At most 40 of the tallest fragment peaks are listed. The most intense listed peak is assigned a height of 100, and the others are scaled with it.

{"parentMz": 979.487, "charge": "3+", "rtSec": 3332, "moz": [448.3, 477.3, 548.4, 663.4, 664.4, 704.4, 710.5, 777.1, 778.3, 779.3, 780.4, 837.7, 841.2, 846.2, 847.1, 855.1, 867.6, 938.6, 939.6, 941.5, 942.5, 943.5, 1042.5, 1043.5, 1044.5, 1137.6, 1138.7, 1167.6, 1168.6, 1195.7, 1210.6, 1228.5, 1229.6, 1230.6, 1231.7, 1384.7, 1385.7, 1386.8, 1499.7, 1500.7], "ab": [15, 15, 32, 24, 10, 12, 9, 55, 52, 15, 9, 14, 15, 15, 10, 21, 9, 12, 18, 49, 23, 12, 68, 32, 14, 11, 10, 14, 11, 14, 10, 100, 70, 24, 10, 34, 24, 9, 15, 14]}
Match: AFK(+229.16)QYANDNGVDGVWTYDDATK(+229.16)
Posterior probability: 99%
Modifications: a TMT 6/10/11-plex tag on K3 and a TMT 6/10/11-plex tag on K22 | Calculated mass: 2935.4394 Da | Protein match: Immunoglobulin G-binding protein G (spg, P06654) | Location: 325-346 | Organism: Streptococcus sp. | Observed mass: 2935.439 Da
Marked peaks:
- 477.3: y2
- 548.4: y3
- 663.4: y4
- 664.4: y4 iso1
- 704.4: b4
- 710.5: b11-H2O++
- 777.1: b12++
- 855.1: b14++
- 867.6: b5
- 938.6: b6
- 941.5: y6
- 942.5: y6 iso1
- 1042.5: y7
- 1043.5: y7 iso1
- 1137.6: b18++
- 1167.6: b8
- 1168.6: b8 iso1
- 1210.6: y8-H2O
- 1228.5: y8
- 1229.6: y8 iso1
- 1384.7: y10
- 1385.7: y10 iso1
- 1499.7: y11
- 1500.7: y11 iso1

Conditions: Sample: Homo sapiens. Recorded for this sample: extract: KDM4C chromatin immunoprecipitation (RIME). The enzyme used for digestion was trypsin. Mass spectrometer: LTQ Orbitrap Velos. Fragmentation method: CID. Fragments were measured at unit resolution, so match them within 0.5 m/z.